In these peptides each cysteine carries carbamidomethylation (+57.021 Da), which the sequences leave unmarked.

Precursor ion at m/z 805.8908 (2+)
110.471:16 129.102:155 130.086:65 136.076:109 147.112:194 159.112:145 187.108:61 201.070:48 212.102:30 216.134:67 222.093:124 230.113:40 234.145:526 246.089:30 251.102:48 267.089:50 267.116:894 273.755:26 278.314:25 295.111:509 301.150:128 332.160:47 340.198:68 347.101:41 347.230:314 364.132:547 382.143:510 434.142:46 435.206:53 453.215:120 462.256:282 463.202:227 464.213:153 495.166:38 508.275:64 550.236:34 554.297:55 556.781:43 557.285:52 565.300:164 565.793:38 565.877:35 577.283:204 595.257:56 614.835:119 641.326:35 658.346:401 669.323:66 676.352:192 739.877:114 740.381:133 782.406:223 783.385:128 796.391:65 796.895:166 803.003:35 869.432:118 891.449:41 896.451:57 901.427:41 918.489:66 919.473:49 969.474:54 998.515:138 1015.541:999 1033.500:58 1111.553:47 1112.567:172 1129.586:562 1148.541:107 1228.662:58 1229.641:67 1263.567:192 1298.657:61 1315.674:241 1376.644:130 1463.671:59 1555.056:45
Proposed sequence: MYSVNPNKVDDLSK picked at isotope +1 (90%)
Modified residues: none | Protein: Gastrokine-1 (GKN1, Q9NS71) | Protein's organism: Homo sapiens
Interpreted peaks:
129.102 → y1-H2O
130.086 → y1-NH3
136.076 → imm(Y)
147.112 → y1
159.112 → int SV-CO
187.108 → int SV
212.102 → int NP
216.134 → y2-H2O
234.145 → y2
251.102 → int YS
267.116 → a2
295.111 → b2
301.150 → int SVN
340.198 → int PNK
347.230 → y3
364.132 → b3-H2O
382.143 → b3
462.256 → y4
463.202 → b4-H2O
464.213 → int YSVN
508.275 → y9^2
554.297 → int PNKVD
556.781 → y10-NH3^2
557.285 → y10-NH3^2 M+1
565.300 → y10^2
577.283 → y5
595.257 → b5
614.835 → y11^2
658.346 → y12^2
669.323 → int PNKVDD
676.352 → y6
739.877 → y13^2
740.381 → y13^2 M+1
796.391 → p-H2O^2
796.895 → p-H2O^2 M+1
918.489 → y8
998.515 → y9-NH3
1015.541 → y9
1112.567 → y10-NH3
1129.586 → y10
1148.541 → b10
1228.662 → y11
1263.567 → b11
1298.657 → y12-NH3
1315.674 → y12
1376.644 → b12
1463.671 → b13

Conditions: Material from Homo sapiens was analysed. The fragments were produced by HCD.